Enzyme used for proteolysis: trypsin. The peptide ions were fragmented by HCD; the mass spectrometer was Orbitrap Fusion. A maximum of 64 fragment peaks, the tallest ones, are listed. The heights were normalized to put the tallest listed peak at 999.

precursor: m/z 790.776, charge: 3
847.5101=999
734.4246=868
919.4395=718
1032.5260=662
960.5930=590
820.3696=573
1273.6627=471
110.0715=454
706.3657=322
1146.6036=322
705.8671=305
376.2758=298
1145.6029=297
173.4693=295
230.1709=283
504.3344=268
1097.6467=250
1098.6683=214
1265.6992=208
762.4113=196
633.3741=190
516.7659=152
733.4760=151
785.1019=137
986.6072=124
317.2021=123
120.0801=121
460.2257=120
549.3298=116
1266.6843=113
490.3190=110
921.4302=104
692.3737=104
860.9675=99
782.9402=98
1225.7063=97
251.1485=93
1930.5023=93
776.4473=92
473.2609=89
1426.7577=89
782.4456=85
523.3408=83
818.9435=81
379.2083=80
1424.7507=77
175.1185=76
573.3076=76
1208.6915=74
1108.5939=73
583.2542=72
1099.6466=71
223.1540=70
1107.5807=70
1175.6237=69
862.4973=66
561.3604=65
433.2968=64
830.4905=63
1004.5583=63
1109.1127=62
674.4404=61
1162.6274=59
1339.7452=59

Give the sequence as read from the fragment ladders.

Precursor m/z = 790.776, charge = 3+, neutral mass = 2369.306 Da.

y ladder, starting at 19.018 for water plus a proton, read from the C-terminus:
y1 376.2758: +357.2580 = K(+229.16)
y2 504.3344: +128.0586 = Q
y3 633.3741: +129.0397 = E
y4 734.4246: +101.0505 = T
y5 847.5101: +113.0855 = L/I
y6 960.5930: +113.0829 = L/I
y7 1097.6467: +137.0537 = H
y8 1225.7063: +128.0596 = Q
Final y -> MH+: 1144.61 = a gap (residues unknown)

b-ion ladder, read starting at the N-terminus, from a single proton (1.007):
b2 473.2609: +472.2536 = a mass that would fit D + Q, or E + N, or G + W, after taking off the terminal +229.16
b(n) 820.3696: +347.1087 = a gap (residues unknown)
b(n) 919.4395: +99.0699 = V
b(n) 1032.5260: +113.0865 = L/I
b(n) 1145.6029: +113.0769 = L/I
b(n) 1273.6627: +128.0598 = Q

So far the sequence reads {472.2536}{347.1087}VLLQHLLTEQK(+229.16), with masses in place of the unread parts. I and L are not distinguished.

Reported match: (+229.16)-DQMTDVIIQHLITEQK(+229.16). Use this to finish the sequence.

- (+229.16)-DQ: calculated 472.248, observed 472.2536
- MTD: calculated 347.115, observed 347.1087
The whole peptide comes to 2369.303 Da, against 2369.306 measured.

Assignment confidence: high, 99%
Marked peaks: 110.0715: imm. H, 223.1540: HL-CO internal, 230.1709: whole tag, 251.1485: HL internal, 317.2021: a1, 376.2758: y1, 379.2083: IQH internal, 473.2609: b2, 504.3344: y2, 549.3298: y7^2+, 633.3741: y3, 705.8671: b10^2+, 706.3657: b10^2+ 13C, 734.4246: y4, 762.4113: b11^2+, 785.1019: parent-NH3^3+, 818.9435: b12^2+, 820.3696: b5, 830.4905: y5-NH3, 847.5101: y5, 860.9675: b13-NH3^2+, 919.4395: b6, 960.5930: y6, 1004.5583: y15-H2O^2+, 1032.5260: b7, 1097.6467: y7, 1145.6029: b8, 1146.6036: b8 13C, 1208.6915: y8-NH3, 1225.7063: y8, 1273.6627: b9